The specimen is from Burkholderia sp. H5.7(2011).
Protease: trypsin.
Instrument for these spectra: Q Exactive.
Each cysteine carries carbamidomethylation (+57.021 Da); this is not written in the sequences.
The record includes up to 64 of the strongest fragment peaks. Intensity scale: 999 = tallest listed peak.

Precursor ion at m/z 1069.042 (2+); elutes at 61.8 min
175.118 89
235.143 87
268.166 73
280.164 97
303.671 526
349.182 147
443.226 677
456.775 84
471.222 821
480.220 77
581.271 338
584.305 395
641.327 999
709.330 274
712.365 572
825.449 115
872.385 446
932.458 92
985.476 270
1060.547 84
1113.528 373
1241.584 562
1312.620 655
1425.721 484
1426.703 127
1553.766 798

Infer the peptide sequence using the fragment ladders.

The precursor appears at m/z 1069.042 with charge 2+; its neutral mass is 2136.069 Da.

y ions read from the C-terminal end; the starting point is water plus a proton (19.018):
y1 175.118: +156.100 = R
y3 349.182: +174.064 = a gap consistent with S + S
y4 480.220: +131.038 = M
y5 581.271: +101.051 = T
y6 709.330: +128.059 = Q
y7 872.385: +163.055 = Y
y8 985.476: +113.091 = L/I
y9 1113.528: +128.052 = Q
y10 1241.584: +128.056 = Q
y11 1312.620: +71.036 = A
y12 1425.721: +113.101 = L/I
y? 1553.766: +128.045 = maybe Q, or A + G; order not shown
How far from the last y ion to MH+? 583.31 = a stretch of undetermined residues

Series: b; read from: N-terminus; start: a proton (1.007):
b? 471.222: +470.215 = a stretch of undetermined residues
b? 584.305: +113.083 = L/I
b? 641.327: +57.022 = G
b? 712.365: +71.038 = A
b? 825.449: +113.084 = L/I

Combined: [470.215]LGALAQQLYQTM[174.064]R. These steps give only the mass of each gap. Any L could be I.

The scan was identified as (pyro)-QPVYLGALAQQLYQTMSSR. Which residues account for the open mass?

Gap 470.215 -> (pyro)-QPVY (470.217)
Gap 174.064 -> SS (174.064)
Peptide mass: 2136.067 Da (calculated).

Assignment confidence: 99%
Ion assignments:
  641.33 b6
  471.22 b4
  1553.77 y14
  443.23 a4
  1312.62 y11
  712.37 b7
  1241.58 y10
  1425.72 y12
  872.39 y7
  584.31 b5
  1113.53 y9
  581.27 y5
  709.33 y6
  985.48 y8
  349.18 y3
  825.45 b8
  280.16 a3
  175.12 y1
  480.22 y4